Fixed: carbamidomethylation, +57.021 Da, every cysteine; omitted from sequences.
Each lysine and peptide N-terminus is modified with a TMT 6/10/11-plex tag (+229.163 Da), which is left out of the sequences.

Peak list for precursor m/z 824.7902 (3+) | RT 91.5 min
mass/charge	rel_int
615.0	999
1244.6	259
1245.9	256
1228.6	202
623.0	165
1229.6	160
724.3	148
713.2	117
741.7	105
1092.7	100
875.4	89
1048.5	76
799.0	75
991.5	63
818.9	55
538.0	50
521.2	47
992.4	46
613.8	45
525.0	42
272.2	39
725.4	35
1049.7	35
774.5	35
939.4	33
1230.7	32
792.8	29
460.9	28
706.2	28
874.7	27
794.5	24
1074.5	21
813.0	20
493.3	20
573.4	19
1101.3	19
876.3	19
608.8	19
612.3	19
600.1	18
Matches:
  AAGPPTPGLGPVPGPGPGPGPGSVPR [90%]
Chemical formula: C109[13C]4H179N30[15N]O31
Precursor error: -0.0 ppm
Matched intensity: 74%
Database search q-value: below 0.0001
Protein: Protein bassoon (Bsn, O88737)
Residues the ladder does not order: A1-T6, P7-L9, P11-V12, P13-G14, P15-G16, P17-G20, P21-V24, P25-R26
Ion assignments: 272.2 -> y2; 460.9 -> y10++; 612.3 -> y6; 615.0 -> y14++; 623.0 -> b12++; 713.2 -> y16++; 724.3 -> b6; 725.4 -> b6 13C; 741.7 -> y17++; 818.9 -> precursor-H2O+++; 875.4 -> y20++; 991.5 -> b9; 992.4 -> b9 13C; 1048.5 -> b10; 1049.7 -> b10 13C; 1074.5 -> y12; 1228.6 -> y14; 1229.6 -> y14 13C; 1244.6 -> b12

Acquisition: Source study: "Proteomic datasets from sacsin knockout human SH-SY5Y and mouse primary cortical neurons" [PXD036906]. Species of origin: Mus musculus. Protease for the digest: trypsin. Fragmentation technique: CID. Fragment m/z values are accurate only to about 0.5.